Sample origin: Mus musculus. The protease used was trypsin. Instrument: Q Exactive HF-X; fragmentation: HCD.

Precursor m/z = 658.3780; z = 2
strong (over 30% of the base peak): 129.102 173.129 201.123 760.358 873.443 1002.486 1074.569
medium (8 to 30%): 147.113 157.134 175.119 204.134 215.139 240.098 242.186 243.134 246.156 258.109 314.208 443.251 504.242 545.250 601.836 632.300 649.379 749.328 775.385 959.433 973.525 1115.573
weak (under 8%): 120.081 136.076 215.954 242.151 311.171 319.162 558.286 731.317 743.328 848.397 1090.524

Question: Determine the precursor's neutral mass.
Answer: With 1.00728 as the proton mass, (m/z − 1.00728) × 2 = 1314.741 Da.

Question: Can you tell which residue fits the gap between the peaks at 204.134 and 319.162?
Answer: Gap: 115.028 | Match: aspartate (D) | Residue mass: 115.027

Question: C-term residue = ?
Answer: Lysine, i.e. K.

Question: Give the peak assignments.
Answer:
y1 +K 147.113
y2 +G 204.134
y3 +D 319.162
y7 775.385
y9 +VV 973.525
y10 +T 1074.569
y11 2+ +K 601.836
b2 +IK 242.186
y1-H2O 129.102
prec-H2O 2+ 649.379

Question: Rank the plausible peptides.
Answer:
1) IKTVVEEVVDGK, almost certain, 99%
Likely co-fragmented peptide: SLLEIQQEEAR (2+, m/z 658.35): y1 175.119, b2 201.123, y2 246.156, b3 314.208, b4 443.251, y4 504.242, y5 632.300, y6 760.358, y7 873.443, y8 1002.486, y9 1115.573